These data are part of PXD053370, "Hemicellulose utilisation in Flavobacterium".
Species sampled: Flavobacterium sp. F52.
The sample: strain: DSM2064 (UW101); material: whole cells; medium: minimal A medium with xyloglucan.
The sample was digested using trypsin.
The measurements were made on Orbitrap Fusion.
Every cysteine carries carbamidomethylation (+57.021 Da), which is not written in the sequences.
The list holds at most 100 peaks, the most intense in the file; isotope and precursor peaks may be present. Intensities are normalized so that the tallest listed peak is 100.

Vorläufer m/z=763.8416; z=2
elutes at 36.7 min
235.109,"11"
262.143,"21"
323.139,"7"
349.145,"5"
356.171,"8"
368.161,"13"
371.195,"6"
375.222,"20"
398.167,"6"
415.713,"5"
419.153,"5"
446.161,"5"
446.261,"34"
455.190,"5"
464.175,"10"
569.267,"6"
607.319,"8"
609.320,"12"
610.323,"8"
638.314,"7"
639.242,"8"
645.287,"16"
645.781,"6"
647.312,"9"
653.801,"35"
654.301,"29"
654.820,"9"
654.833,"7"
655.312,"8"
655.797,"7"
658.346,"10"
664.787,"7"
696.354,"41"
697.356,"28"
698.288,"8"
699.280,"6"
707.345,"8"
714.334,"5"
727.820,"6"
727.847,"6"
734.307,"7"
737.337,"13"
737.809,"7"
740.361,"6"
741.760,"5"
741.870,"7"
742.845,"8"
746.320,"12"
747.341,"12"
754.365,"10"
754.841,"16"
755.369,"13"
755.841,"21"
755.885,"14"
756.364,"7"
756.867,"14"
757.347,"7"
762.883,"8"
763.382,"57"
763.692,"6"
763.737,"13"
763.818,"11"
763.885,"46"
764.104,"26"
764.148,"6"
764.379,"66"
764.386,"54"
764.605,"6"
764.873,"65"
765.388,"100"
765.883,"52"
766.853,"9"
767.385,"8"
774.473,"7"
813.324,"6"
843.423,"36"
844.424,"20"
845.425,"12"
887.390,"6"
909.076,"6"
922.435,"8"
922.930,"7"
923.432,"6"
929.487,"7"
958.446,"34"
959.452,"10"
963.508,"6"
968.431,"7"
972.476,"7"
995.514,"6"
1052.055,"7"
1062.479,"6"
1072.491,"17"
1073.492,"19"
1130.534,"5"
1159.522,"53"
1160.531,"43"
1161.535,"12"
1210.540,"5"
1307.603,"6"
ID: GYFSNDFSYAIDK
Confidence: 0.99
Mods: none | Formula: C71H95N15O23 | Bond coverage: 10 of 12 | Observed mass: 1525.669 Da | Order taken from the database: G1-Y2, D12-K13
Fragment assignments:
| m/z | ion |
|---|---|
| 1159.522 | y10 |
| 1160.531 | y10 iso1 |
| 696.354 | y6 |
| 843.423 | y7 |
| 653.801 | y11^2 |
| 446.261 | y4 |
| 958.446 | y8 |
| 654.301 | y11^2 iso1 |
| 697.356 | y6 iso1 |
| 262.143 | y2 |
| 375.222 | y3 |
| 844.424 | y7 iso1 |
| 1073.492 | y9 iso1 |
| 1072.491 | y9 |
| 754.841 | p-18^2 |
| 645.287 | y11-17^2 |
| 368.161 | b3 |
| 1161.535 | y10 iso2 |
| 609.320 | y5 |
| 845.425 | y7 iso2 |
| 959.452 | y8 iso1 |
| 464.175 | int(FSND) |
| 610.323 | y5 iso1 |
| 398.167 | int(YFS) |
| 813.324 | b7-18 |
| 455.190 | b4 |